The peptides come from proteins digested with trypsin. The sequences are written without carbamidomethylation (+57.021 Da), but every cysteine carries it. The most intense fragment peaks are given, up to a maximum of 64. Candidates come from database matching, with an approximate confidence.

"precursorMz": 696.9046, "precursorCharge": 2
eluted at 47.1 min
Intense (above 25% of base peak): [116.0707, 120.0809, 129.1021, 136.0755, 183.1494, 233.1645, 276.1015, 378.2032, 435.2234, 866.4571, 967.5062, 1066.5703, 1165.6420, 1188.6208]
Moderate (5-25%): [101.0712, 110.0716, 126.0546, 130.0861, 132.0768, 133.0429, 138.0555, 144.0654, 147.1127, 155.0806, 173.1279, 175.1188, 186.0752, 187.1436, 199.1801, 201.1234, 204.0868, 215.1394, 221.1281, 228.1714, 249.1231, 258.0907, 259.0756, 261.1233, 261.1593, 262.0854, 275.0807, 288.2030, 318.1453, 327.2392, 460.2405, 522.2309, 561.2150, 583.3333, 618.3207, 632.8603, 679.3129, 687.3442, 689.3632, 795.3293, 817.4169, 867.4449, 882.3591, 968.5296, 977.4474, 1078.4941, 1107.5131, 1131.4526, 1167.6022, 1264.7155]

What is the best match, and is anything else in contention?
* KVVVTGVEMFRK (almost certain, 99%)

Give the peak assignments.
m/z 120.08: imm(F)
m/z 129.10: y1-18
m/z 130.09: y1-17
m/z 147.11: y1
m/z 228.17: b2
m/z 327.24: b3
m/z 632.86: y11(2+)
m/z 866.46: y7
m/z 967.51: y8
m/z 1066.57: y9
m/z 1165.64: y10
m/z 1264.72: y11

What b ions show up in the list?
b2 and b3.

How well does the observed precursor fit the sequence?
Since the calculated m/z is 696.9052, the error works out to -0.9 ppm.

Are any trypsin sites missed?
n = 2; after K1 and R11.

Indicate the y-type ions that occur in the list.
y1, y7, y8, y9, y10 and y11.